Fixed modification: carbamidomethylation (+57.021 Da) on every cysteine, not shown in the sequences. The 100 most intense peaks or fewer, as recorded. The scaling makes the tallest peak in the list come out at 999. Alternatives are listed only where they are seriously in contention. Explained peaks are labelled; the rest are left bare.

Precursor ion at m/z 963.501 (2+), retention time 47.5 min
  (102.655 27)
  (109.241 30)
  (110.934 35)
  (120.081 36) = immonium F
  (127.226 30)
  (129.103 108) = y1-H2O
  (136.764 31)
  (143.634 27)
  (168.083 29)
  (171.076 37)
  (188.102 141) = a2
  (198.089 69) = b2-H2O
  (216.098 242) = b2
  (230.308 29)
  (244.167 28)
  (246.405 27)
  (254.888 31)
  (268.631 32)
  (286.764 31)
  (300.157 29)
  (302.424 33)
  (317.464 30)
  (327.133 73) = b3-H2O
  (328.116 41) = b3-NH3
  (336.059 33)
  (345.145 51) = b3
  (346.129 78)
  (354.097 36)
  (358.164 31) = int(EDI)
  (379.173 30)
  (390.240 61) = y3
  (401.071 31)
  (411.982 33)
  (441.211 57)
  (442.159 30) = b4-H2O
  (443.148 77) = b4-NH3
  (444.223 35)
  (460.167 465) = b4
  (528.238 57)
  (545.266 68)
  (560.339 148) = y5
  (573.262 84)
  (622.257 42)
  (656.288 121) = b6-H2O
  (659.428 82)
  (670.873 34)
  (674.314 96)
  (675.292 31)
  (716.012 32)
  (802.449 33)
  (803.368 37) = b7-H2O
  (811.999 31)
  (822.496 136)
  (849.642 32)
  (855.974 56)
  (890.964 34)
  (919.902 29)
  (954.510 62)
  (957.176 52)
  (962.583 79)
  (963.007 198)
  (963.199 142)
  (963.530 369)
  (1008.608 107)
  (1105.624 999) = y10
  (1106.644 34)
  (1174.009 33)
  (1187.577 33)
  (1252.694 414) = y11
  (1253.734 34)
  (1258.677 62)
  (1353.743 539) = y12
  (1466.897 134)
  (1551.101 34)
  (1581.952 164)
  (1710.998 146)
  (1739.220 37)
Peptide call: NTEDITFPSVYVGLKDK, 99%
Molecular formula: C87H136N20O29; Calculated mass: 1924.9782 Da; Explained intensity: 52%; Cleavages seen: 8 of 16; Protein match: Tripartite motif-containing protein 16 (TRIM16, O95361); Position in protein: 290-306

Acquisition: The sample is from Homo sapiens. Peptides were generated by digestion with trypsin. Fragmentation was done with HCD.